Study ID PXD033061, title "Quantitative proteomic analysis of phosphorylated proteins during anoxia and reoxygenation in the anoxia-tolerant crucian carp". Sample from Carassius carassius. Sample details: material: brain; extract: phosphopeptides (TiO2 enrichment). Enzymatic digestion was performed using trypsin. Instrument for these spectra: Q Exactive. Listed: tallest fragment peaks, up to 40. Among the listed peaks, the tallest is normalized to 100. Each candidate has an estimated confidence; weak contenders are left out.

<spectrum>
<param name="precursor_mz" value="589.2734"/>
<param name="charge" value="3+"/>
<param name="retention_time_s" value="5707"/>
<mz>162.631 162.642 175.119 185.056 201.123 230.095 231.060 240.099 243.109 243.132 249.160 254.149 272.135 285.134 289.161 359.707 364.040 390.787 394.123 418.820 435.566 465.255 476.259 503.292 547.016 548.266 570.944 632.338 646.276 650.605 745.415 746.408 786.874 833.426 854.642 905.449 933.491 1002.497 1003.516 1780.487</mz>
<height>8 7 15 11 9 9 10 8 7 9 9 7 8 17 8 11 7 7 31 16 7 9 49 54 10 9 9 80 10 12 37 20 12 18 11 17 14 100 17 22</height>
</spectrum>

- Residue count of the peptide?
  Length: 14 residues.

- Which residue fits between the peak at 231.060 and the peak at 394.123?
  For a gap of 163.063, the match is tyrosine (Y), with residue mass 163.063.

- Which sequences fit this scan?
  DDYLEQPC[+57.0215]LETINR (0.99)

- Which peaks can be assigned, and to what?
  175.12  y1+
231.06  b2+
243.13  int. LE
272.14  y2-NH3+
289.16  y2+
394.12  b3+
503.29  y4+
632.34  y5+
745.42  y6+
905.45  y7+
1002.50  y8+

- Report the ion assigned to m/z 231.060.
  Peak m/z 231.060 -> b2+: the first 2 residues (DD), charge 1+.

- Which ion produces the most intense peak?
  The ion y8+ gives the peak at m/z 1002.497; it corresponds to the last 8 residues (PCLETINR), charge 1+.

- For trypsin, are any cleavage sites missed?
  No site was missed.

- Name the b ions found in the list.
  b2 and b3.